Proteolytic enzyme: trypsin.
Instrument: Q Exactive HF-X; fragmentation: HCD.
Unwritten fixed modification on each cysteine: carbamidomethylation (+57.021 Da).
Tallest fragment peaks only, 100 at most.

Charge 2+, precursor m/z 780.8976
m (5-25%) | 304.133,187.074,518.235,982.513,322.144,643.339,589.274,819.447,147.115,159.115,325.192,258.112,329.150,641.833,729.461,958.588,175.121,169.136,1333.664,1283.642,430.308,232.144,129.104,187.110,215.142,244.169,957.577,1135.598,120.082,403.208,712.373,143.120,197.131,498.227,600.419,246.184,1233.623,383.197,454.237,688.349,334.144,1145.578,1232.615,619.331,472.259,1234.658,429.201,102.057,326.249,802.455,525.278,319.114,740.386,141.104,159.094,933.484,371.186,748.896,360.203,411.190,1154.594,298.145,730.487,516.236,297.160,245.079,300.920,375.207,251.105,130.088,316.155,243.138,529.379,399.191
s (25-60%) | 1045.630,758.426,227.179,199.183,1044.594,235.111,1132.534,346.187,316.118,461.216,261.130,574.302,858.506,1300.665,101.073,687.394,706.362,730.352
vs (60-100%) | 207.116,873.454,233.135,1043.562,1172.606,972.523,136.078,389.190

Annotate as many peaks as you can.
y1 +R 175.121; y2 +G 232.144; y3 +N 346.187; y4 +D 461.216; y5 +I 574.302; y6 +L 687.394; y7 +A 758.426; y8 +D 873.454; y9 +V 972.523; y10 +A 1043.562; y11 +E 1172.606; y12 +Q 1300.665; b2 +M[Oxidation]L 261.130; b3 +Q 389.190; b4 +E 518.235; b5 +A 589.274; b6 +V 688.349; y11-H2O 1154.594; y12-NH3 1283.642; y12-H2O(2+) 641.833; b2-CH4SO 197.131; b3-CH4SO 325.192; b4-CH4SO 454.237; a2 233.135; prec-CH4SO(2+) 748.896; internal QEA 329.150; immonium Q 101.073; immonium E 102.057

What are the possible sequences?
M[Oxidation]LQEAVDALIDNGR
Conf.: confident

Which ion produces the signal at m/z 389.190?
m/z 389.190 is identified as b3, representing the first 3 residues (MLQ), charge 1+.

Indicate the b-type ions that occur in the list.
b2, b3, b4, b5 and b6.

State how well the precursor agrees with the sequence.
Calculated m/z 780.8880 implies an error of +12.4 ppm.

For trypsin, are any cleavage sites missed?
It has none.